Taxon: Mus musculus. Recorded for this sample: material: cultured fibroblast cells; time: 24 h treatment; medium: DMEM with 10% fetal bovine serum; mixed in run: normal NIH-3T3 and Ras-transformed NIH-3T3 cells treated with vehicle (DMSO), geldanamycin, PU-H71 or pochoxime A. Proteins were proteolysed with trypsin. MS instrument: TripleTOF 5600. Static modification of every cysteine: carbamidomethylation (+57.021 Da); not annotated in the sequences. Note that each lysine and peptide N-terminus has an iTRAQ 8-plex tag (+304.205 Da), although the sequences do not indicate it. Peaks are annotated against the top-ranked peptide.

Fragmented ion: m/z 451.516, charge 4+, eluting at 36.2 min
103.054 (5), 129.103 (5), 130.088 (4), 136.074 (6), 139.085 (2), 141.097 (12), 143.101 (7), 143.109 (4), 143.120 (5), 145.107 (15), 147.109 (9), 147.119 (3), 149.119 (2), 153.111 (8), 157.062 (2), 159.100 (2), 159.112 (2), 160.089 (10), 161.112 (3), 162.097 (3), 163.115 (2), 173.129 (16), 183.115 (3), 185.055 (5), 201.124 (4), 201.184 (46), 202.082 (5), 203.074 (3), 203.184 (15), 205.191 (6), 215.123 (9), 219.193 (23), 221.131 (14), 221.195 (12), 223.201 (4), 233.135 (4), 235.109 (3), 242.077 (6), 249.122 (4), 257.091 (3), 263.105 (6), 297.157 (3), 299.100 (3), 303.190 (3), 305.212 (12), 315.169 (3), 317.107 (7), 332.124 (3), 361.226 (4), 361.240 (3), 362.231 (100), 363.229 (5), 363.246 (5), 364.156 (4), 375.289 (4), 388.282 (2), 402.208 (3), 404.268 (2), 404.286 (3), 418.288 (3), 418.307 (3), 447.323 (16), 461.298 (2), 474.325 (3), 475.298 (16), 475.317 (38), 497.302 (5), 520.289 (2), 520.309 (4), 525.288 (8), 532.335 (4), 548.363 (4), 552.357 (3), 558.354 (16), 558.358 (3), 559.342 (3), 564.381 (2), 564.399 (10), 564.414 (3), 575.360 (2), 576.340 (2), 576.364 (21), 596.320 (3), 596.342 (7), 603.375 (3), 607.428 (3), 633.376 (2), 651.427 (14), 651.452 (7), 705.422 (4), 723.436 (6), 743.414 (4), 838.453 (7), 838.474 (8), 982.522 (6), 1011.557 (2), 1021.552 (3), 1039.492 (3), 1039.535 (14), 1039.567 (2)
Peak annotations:
564.40,y_2 +IK
651.43,y_3 +S
362.23,b_1 +G
475.32,b_2 +I
576.36,b_3 +T
723.44,b_4 +F
838.45,b_5 +D
982.52,b_7 +SG
1039.54,b_8 +G
558.35,b_3-H2O
705.42,b_4-H2O
447.32,a_2
548.36,a_3
202.08,int SGG
317.11,int DSGG
305.21,cleaved tag
Peptide call: GITFDSGGISIK
Probability: 99%
PTMs: only the fixed ones; Molecular formula: C67[13C]14H135N19[15N]2O24; Calculated monoisotopic mass: 1802.0399 Da; Backbone bonds with an ion: 9 of 11; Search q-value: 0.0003; From protein: Cytosol aminopeptidase (Lap3, Q9CPY7); Protein positions: 283-294; Organism: Mus musculus; Precursor neutral mass: 1802.035 Da; Order taken from the database: S6-G7, I11-K12